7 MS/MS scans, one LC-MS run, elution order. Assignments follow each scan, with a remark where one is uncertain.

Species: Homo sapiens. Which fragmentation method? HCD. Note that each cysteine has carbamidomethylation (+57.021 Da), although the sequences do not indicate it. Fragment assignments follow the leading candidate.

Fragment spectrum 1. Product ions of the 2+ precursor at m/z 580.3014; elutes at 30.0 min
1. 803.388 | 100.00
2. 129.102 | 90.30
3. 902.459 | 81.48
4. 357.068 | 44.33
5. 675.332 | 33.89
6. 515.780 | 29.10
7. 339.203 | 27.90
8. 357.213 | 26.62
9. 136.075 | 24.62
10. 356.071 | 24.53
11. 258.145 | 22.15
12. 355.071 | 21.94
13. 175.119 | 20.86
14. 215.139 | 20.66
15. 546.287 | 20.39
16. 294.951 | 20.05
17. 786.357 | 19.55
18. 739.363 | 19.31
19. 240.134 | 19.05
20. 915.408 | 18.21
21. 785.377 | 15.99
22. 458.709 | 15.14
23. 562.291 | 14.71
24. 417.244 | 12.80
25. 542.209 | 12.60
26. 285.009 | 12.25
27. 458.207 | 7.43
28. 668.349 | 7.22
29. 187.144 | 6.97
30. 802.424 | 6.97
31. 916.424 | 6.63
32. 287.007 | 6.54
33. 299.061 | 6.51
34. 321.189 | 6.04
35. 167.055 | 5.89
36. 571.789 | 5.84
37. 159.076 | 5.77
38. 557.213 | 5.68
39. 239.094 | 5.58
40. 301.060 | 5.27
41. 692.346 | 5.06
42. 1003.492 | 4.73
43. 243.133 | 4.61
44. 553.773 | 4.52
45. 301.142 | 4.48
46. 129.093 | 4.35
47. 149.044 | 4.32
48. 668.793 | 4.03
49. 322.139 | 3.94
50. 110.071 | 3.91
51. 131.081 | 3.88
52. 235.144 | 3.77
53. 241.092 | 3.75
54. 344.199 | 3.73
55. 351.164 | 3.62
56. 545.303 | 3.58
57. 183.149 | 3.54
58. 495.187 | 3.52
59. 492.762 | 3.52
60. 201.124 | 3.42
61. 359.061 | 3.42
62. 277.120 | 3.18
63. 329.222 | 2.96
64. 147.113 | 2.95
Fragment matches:
ion	m/z
y(1)-18	129.102
y(1)	147.113
b(2)-18	240.134
b(2)	258.145
a(3)	329.222
b(3)-18	339.203
b(3)	357.213
y(4)	546.287
precursor-17^2	571.789
y(5)	675.332
y(6)-18	785.377
y(6)-17	786.357
y(6)	803.388
y(7)	902.459
Candidates, best first:
- KQ[+0.9840]VQEERNK	favoured
- Q[+0.9840]KVQEERNK	outside chance

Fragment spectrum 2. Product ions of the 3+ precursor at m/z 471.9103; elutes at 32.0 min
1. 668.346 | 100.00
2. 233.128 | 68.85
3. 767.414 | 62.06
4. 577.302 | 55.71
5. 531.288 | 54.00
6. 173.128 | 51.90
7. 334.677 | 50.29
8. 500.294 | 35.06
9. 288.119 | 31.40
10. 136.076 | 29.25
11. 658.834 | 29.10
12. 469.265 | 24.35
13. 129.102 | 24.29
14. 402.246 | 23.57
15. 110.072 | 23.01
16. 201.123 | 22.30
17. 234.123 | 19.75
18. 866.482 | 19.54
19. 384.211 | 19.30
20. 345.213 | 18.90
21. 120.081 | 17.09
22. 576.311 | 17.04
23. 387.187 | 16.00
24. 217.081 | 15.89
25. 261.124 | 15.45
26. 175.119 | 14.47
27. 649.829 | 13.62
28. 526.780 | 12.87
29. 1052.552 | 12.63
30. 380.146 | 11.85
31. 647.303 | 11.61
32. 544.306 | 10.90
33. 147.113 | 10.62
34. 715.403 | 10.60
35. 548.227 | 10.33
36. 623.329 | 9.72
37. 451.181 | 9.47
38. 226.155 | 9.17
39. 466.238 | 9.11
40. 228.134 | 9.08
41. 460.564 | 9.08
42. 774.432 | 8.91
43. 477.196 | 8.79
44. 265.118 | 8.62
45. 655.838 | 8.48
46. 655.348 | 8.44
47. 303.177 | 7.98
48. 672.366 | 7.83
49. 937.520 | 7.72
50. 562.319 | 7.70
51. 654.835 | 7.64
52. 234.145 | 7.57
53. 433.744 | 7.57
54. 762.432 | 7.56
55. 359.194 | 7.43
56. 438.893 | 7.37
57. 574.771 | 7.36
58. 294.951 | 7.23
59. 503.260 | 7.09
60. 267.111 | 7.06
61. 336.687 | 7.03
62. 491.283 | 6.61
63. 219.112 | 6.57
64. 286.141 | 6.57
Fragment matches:
ion	m/z
immonium H	110.072
immonium Y	136.076
y(1)	175.119
TD internal	217.081
VQ internal	228.134
a(2)	233.128
b(2)	261.124
YT internal	265.118
HE internal	267.111
DAV internal	286.141
TDA internal	288.119
y(2)	303.177
y(5)^2	334.677
YTD internal	380.146
y(6)^2	384.211
TDAV internal	387.187
y(3)	402.246
y(7)^2	433.744
YTDA internal	451.181
y(8)^2	469.265
b(4)	477.196
y(9)^2	526.780
y(4)	531.288
y(10)^2	577.302
b(6)	647.303
y(11)-18^2	649.829
y(11)^2	658.834
y(5)	668.346
y(6)	767.414
y(7)	866.482
y(8)	937.520
y(9)	1052.552
Candidates, best first:
- PYTDAVVHEVQR	secure

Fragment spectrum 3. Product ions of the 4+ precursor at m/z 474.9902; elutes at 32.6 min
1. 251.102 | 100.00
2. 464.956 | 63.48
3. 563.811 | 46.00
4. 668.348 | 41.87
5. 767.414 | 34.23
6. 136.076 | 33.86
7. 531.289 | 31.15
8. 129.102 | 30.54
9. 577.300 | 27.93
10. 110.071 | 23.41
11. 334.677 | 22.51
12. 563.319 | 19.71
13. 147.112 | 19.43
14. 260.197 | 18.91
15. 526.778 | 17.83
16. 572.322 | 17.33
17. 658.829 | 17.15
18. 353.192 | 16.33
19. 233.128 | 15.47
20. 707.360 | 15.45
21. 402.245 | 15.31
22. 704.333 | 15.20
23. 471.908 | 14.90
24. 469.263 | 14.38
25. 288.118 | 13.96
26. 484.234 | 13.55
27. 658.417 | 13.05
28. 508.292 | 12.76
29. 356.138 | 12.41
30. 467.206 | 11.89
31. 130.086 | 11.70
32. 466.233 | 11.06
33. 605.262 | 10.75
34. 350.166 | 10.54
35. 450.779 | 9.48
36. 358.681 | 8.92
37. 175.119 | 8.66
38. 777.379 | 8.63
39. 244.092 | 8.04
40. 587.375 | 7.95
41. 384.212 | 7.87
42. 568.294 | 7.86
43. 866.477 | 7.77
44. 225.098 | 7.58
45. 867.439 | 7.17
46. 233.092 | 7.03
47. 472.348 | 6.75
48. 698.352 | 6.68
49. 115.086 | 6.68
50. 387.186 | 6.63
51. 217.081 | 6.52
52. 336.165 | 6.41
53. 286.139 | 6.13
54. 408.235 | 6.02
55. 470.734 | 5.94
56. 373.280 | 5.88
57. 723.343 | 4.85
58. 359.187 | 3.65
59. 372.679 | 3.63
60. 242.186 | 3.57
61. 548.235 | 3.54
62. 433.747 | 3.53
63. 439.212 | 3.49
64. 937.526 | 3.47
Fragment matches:
ion	m/z
immonium H	110.071
immonium Y	136.076
y(1)	175.119
y(5)^2	334.677
y(3)	402.245
precursor-17^4	470.734
y(4)	531.289
y(5)	668.348
Candidates, best first:
- QAHM[+15.9949]PYTTAVIHEVQR	probable
- QAHM[+15.9949]PYTTAIVHEVQR	outside chance

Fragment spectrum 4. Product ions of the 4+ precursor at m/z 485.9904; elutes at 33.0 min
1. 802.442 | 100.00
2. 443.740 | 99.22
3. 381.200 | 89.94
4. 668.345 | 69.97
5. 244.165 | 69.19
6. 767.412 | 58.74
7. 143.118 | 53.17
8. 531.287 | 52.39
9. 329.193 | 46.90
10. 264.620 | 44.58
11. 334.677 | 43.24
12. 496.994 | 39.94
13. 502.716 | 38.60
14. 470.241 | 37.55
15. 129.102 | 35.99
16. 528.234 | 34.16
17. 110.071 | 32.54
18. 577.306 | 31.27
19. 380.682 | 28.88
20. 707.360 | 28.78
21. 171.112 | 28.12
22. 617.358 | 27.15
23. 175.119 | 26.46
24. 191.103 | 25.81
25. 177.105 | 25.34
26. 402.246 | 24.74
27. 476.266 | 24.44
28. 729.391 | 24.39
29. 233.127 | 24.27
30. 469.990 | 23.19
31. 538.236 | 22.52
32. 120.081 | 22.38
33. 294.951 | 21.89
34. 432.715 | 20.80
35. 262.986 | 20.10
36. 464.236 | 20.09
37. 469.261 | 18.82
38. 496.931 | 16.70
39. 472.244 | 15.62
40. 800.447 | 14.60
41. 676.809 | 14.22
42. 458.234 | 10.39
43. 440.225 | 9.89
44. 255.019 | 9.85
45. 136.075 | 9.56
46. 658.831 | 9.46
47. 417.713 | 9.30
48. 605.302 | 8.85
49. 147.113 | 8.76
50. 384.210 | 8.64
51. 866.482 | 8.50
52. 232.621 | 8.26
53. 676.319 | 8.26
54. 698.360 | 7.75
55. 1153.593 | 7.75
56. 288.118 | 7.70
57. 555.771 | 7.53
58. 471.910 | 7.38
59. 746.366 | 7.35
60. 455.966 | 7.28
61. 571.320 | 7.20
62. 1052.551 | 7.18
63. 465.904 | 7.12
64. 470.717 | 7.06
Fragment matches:
ion	m/z
immonium H	110.071
immonium Y	136.075
AV-28 internal	143.118
AV internal	171.112
y(1)	175.119
b(3)^2	191.103
b(4)^2	264.620
TDA internal	288.118
y(5)^2	334.677
b(3)	381.200
y(6)^2	384.210
y(3)	402.246
b(4)-64	464.236
y(8)^2	469.261
precursor-64^4	469.990
precursor-64^4 isotope	470.241
y(12)^3	471.910
b(8)^2	502.716
b(4)	528.234
y(4)	531.287
b(9)^2	538.236
y(10)^2	577.306
y(11)^2	658.831
y(5)	668.345
y(12)-18^2	698.360
y(12)^2	707.360
y(6)	767.412
y(7)	866.482
y(9)	1052.551
y(10)	1153.593
Candidates, best first:
- RSHM[+15.9949]PYTDAVVHEVQR	secure

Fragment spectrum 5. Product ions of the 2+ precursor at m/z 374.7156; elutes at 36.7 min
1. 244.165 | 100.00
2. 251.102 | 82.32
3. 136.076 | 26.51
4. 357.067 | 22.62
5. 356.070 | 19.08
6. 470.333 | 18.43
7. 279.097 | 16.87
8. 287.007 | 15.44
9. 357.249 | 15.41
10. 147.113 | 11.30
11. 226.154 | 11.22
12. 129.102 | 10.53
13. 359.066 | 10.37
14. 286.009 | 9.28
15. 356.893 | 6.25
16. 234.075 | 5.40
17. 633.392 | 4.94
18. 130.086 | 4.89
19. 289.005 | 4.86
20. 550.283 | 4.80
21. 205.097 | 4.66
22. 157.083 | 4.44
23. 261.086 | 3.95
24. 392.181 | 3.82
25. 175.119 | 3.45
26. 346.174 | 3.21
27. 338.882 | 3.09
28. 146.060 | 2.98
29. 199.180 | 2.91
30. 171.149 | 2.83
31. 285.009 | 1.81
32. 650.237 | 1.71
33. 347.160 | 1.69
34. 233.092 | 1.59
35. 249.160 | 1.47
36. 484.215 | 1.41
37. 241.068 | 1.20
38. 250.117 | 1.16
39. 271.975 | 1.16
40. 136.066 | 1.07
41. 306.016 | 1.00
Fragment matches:
ion	m/z
y(1)-18	129.102
y(1)-17	130.086
immonium Y	136.076
y(1)	147.113
y(2)-18	226.154
y(2)	244.165
a(2)	251.102
b(2)-18	261.086
b(2)	279.097
y(3)	357.249
b(3)	392.181
y(4)	470.333
y(5)	633.392
Candidates, best first:
- N[+0.9840]YLIPK	secure

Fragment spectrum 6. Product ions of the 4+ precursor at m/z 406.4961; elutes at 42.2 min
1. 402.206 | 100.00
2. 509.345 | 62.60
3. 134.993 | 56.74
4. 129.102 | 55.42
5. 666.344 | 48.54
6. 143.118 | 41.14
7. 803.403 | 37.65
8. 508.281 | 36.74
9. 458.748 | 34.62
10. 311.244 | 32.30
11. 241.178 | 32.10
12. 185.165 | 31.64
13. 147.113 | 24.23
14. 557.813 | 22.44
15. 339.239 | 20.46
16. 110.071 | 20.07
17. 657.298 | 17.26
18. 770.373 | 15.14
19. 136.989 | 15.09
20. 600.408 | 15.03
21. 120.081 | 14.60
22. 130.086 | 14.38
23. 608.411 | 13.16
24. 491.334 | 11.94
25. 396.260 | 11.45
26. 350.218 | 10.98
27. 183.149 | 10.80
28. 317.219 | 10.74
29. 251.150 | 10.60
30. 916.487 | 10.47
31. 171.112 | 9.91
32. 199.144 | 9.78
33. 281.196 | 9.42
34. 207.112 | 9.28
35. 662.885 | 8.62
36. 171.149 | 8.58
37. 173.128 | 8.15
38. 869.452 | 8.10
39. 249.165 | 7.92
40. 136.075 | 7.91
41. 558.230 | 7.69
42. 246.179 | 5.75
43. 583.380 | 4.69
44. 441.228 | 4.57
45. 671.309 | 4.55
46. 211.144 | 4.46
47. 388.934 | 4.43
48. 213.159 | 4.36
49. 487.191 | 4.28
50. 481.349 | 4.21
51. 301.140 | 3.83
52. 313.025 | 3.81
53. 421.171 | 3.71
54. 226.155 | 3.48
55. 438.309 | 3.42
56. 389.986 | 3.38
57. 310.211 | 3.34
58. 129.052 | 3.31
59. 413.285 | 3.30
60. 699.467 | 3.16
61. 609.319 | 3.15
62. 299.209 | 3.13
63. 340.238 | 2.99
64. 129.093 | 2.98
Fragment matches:
ion	m/z
immonium H	110.071
y(1)-18	129.102
y(1)-17	130.086
immonium Y	136.075
a(2)	143.118
y(1)	147.113
b(2)	171.112
VV-28 internal	171.149
PI-28 internal	183.149
IV-28 internal	185.165
VV internal	199.144
PI internal	211.144
IV internal	213.159
KP internal	226.155
y(2)	246.179
LH internal	251.150
b(3)-18	281.196
b(3)	299.209
PIV internal	310.211
y(3)	317.219
LKP internal	339.239
VLH internal	350.218
b(4)	396.260
y(7)^2	402.206
GYEA internal	421.171
KPIV internal	438.309
y(8)^2	458.748
a(5)	481.349
HGYE internal	487.191
b(5)-18	491.334
y(9)^2	508.281
b(5)	509.345
y(10)^2	557.813
b(6)	608.411
y(5)	609.319
y(12)^2	662.885
y(6)	666.344
y(7)	803.403
y(8)	916.487
Candidates, best first:
- GLKPIVVLHGYEAVK	secure

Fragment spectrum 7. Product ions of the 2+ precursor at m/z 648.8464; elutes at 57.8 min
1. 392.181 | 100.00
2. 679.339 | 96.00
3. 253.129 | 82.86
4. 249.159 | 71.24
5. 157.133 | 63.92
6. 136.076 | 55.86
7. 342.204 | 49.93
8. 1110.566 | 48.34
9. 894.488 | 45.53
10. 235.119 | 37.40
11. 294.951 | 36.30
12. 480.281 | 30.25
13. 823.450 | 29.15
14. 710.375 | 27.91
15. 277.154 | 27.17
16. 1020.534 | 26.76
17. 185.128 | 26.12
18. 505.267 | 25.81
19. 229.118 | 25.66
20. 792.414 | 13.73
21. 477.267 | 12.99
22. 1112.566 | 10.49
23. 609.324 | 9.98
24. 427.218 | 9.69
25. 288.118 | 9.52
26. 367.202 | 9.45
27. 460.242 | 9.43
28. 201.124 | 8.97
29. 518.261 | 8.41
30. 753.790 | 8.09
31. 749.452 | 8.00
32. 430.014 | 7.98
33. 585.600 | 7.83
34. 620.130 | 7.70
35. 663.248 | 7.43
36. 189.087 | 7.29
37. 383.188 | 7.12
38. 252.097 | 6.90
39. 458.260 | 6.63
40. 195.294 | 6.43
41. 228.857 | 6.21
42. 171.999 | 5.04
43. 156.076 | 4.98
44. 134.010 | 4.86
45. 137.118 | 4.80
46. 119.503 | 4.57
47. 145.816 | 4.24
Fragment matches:
ion	m/z
immonium Y	136.076
y(1)	156.076
ID-28 internal	201.124
ID internal	229.118
y(2)-18	235.119
a(2)	249.159
y(2)	253.129
b(2)	277.154
IDL internal	342.204
b(3)	392.181
LPTN[+0.9840] internal	427.218
a(4)	477.267
b(4)	505.267
y(6)	679.339
y(9)	1020.534
Candidates, best first:
- YIDLLPTN[+0.9840]LPH	secure